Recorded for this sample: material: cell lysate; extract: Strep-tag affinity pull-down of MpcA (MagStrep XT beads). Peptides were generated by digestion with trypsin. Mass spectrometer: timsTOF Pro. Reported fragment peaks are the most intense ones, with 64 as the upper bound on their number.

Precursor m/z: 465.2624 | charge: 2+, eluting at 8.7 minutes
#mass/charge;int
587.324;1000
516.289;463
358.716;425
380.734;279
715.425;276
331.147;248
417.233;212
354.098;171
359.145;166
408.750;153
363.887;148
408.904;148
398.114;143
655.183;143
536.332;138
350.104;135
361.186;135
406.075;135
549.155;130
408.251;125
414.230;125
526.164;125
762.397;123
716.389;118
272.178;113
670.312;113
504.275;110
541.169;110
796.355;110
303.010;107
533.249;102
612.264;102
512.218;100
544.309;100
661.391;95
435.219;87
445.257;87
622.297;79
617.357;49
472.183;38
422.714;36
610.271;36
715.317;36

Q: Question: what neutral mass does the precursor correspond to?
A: 928.510 Da, i.e. (m/z − 1.00728) × 2.

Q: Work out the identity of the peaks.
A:
445.26  y4
516.29  y5
587.32  y6
715.43  y7
414.23  b4

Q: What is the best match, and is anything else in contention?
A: DVKAAGVNR 99%

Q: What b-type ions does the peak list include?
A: b4.

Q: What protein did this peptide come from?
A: Peptidyl-prolyl cis-trans isomerase, hypothetical (BruAb1_0703, Q57E56), residues 243 to 251.

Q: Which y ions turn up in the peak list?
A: y4, y5, y6 and y7.

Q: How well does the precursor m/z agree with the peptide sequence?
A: The error is +1.3 ppm relative to the theoretical m/z of 465.2618.